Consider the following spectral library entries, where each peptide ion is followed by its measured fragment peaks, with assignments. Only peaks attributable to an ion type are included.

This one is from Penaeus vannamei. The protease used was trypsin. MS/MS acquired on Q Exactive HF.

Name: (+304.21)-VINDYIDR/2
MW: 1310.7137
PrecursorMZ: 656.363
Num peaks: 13
112.0867 9 imm R-NH3
136.0758 27 imm Y
158.0934 10 y1-NH3
175.1191 100 y1
275.1378 7 y4-NH3 2+
290.1448 7 y2
376.2818 6 a1
404.2789 47 b1
517.3592 8 b2
566.2938 36 y4
746.4315 16 b4
795.3667 12 y6
908.4476 22 y7
Posterior probability: 0.98

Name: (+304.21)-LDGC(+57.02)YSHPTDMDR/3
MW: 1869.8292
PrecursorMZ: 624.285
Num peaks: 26
110.0715 100 imm H
133.0432 7 imm C(cam)
136.0757 36 imm Y
158.0928 6 y1-NH3
175.1189 53 y1
197.1037 6 int SH-CO
225.0996 5 int SH
235.1193 4 int HP
314.1347 6 int PTD
367.6615 7 y6 2+
418.2930 22 b1
421.1852 25 y3
533.3208 24 b2
536.2107 6 y4
590.3440 9 b3
637.2615 11 y5
716.2966 6 y6-H2O
722.3799 6 a4
734.3139 83 y6
750.3731 21 b4
871.3690 8 y7
885.4448 6 a5
913.4382 11 b5
958.4027 7 y8
982.4557 13 b6-H2O
1000.4673 13 b6
Posterior probability: 0.99